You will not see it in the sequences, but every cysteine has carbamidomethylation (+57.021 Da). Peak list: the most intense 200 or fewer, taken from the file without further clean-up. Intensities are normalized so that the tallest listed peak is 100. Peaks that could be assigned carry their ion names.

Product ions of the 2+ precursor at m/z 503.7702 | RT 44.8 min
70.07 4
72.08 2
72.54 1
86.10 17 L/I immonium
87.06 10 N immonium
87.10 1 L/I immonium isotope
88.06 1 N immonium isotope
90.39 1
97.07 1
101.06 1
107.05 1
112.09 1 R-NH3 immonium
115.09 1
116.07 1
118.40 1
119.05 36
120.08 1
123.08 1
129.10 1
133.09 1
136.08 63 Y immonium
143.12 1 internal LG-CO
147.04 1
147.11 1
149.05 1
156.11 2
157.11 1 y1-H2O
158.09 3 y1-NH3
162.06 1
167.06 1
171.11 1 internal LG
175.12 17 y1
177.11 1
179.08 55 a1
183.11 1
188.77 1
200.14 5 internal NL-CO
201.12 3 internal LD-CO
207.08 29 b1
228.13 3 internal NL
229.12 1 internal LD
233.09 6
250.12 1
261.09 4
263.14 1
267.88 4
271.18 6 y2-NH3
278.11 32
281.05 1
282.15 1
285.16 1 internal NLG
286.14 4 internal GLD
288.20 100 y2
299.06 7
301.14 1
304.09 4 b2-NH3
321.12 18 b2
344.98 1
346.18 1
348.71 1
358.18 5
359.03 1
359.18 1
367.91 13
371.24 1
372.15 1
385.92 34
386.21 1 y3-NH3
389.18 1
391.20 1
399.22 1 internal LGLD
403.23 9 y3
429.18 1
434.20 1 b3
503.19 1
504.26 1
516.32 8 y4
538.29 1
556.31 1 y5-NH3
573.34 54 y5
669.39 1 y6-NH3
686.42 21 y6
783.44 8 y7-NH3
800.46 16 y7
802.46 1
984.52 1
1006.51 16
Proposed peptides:
  (+43.01)-YNLGLDLR	90%
Mods: carbamylation on the N-terminus; Monoisotopic mass: 1005.5243 Da; Cleavages seen: 7 of 7; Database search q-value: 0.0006; Source protein: Glutamate dehydrogenase 1, mitochondrial (Glud1, P26443); Location: 528-535; Organism: Mus musculus; Order not shown by the fragments: none

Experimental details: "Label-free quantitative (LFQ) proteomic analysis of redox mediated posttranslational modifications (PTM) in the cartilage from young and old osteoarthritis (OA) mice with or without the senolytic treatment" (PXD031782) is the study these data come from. The sample is from Mus musculus. Experimental condition: strain: C57BL/6; material: knee joint cartilage; health: osteoarthritis (anterior cruciate ligament transection). Enzymatic digestion was performed using trypsin. Data acquired on Q Exactive HF.